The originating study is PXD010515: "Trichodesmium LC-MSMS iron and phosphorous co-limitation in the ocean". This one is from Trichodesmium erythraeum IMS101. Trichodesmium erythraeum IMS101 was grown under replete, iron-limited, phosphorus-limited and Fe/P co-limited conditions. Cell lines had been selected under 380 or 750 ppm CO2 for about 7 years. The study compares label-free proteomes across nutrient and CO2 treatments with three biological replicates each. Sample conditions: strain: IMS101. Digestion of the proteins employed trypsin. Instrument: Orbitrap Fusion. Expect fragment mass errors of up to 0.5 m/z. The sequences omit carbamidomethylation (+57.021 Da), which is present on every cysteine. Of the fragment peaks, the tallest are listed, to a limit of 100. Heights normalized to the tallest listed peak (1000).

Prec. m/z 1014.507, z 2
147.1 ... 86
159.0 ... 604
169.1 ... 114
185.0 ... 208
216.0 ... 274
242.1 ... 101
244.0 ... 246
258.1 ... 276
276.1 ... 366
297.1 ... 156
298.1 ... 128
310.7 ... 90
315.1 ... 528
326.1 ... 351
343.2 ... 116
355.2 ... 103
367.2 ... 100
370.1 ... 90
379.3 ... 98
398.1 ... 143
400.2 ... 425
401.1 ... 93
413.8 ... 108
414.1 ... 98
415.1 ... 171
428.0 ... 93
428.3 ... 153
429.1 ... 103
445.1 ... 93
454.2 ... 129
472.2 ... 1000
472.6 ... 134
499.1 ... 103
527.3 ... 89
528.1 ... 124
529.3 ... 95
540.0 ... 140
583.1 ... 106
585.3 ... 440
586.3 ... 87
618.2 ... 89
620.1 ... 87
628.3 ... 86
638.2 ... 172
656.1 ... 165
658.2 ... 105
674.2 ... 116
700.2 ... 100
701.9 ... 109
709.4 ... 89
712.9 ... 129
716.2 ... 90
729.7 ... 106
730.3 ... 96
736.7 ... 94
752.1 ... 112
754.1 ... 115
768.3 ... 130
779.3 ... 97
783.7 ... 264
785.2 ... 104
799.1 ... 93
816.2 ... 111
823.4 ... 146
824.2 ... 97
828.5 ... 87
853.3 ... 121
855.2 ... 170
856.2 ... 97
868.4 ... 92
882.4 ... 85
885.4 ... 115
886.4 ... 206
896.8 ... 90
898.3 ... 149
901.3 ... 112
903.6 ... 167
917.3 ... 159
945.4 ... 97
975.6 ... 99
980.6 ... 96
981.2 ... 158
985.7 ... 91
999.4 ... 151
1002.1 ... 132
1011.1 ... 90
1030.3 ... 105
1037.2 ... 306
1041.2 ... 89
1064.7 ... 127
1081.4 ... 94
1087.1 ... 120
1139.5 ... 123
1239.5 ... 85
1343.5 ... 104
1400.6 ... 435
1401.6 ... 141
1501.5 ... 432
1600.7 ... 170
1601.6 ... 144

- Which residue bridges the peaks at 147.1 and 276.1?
  Observed difference: 129.0. Matching residue: glutamate (E). Residue mass: 129.0.

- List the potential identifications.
  IAGWVTGSQENGQDLPVEK
Chance of being right: 0.99

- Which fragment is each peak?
  472.2 y4
159.0 immonium W
585.3 y5
1400.6 y13
1501.5 y14
400.2 a4
276.1 y2
258.1 y2-H2O
185.0 b2
1600.7 y15
999.4 y9
1601.6 y15 isotope
1401.6 y13 isotope
454.2 y4-H2O
885.4 y8
1343.5 y12
242.1 b3
700.2 y6
868.4 y8-NH3
527.3 b5
586.3 y5 isotope
828.5 y7
628.3 b6
147.1 y1
882.4 b9-H2O
1239.5 y11-NH3

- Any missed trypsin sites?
  No site was missed.

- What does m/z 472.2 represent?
  m/z 472.2 is y4: the last 4 residues (PVEK), charge 1+.

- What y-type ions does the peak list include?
  y1, y2, y4, y5, y6, y7, y8, y9, y12, y13, y14 and y15.

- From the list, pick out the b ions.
  b2, b3, b5 and b6.